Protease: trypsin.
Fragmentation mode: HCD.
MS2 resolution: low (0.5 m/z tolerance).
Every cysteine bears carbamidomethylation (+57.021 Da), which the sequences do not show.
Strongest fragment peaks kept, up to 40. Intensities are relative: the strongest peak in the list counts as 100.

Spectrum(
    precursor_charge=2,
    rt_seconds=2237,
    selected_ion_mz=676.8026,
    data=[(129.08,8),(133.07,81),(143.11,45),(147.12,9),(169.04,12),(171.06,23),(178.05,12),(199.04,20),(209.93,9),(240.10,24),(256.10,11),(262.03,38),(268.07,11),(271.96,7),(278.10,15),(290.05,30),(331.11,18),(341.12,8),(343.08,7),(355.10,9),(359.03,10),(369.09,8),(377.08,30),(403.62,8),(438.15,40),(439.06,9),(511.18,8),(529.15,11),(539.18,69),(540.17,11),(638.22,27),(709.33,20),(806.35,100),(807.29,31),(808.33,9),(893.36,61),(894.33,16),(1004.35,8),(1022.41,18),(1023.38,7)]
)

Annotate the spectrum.
147.12 -> y1 +K | 278.10 -> y2 +M | 438.15 -> y3 +C | 539.18 -> y4 +T | 638.22 -> y5 +V | 709.33 -> y6 +A | 355.10 -> y6(2+) | 806.35 -> y7 +P | 403.62 -> y7(2+) | 893.36 -> y8 +S | 1022.41 -> y9 +E | 171.06 -> b2 +GL | 331.11 -> b3 +C | 129.08 -> y1-H2O | 1004.35 -> y9-H2O | 529.15 -> b5-H2O | 143.11 -> a2 | 439.06 -> y3 iso1 | 540.17 -> y4 iso1 | 807.29 -> y7 iso1 | 894.33 -> y8 iso1 | 1023.38 -> y9 iso1

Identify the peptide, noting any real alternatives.
GLCESPAVTCMK
Est. probability: 99%

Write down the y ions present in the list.
y1, y2, y3, y4, y5, y6, y7, y8 and y9.

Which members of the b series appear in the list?
b2 and b3.

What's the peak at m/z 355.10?
mz=355.10; ion=y6(2+); description=the last 6 residues (AVTCMK), charge 2+

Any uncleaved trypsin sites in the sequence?
No, none.